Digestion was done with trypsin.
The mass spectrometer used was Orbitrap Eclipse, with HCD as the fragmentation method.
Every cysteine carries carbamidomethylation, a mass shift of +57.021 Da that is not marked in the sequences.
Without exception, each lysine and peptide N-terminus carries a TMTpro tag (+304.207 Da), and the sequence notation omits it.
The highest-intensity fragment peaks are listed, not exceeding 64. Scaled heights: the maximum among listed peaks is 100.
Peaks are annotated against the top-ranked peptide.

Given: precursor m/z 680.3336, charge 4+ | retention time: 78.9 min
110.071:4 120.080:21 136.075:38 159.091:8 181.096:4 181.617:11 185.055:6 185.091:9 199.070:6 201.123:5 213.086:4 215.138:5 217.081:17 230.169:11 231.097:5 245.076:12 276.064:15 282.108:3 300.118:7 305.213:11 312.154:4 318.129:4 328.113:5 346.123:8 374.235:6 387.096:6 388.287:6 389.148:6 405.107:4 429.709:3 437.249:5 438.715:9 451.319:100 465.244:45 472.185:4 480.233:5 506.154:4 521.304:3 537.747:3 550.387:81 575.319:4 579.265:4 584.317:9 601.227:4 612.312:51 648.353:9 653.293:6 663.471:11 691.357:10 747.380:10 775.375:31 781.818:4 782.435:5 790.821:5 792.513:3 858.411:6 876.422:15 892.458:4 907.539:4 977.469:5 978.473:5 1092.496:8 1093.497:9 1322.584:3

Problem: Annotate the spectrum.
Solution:
ion	m/z
y1 +K	451.319
y2 +V	550.387
y3 +I	663.471
y4 +E	792.513
y5 +D	907.539
b1 +C	465.244
b2 +F	612.312
b3 +Y	775.375
b4 +T	876.422
b5 +T	977.469
b6 +D	1092.496
b8 +TE	1322.584
b4-H2O	858.411
a1	437.249
a2	584.317
a3	747.380
TD-H2O internal	199.070
TE-H2O internal	213.086
LT internal	215.138
TD internal	217.081
TE internal	231.097
DE internal	245.076
CD internal	276.064
TTD-H2O internal	300.118
TTD internal	318.129
DTE-H2O internal	328.113
DTE internal	346.123
ECD-H2O internal	387.096
CDL internal	389.148
ECD internal	405.107
DTEC internal	506.154
immonium F	120.080
immonium Y	136.075
cleaved tag	305.213
b5 isotope	978.473
b6 isotope	1093.497

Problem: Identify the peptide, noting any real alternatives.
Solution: CFYTTDTECDLTDEIVK
Est. probability: 99%

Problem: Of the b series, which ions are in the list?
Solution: b1, b2, b3, b4, b5, b6 and b8.

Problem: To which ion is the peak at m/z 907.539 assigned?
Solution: The signal at m/z 907.539 corresponds to y5, namely the last 5 residues (DEIVK), charge 1+.

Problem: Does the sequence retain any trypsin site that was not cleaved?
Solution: Count: 0.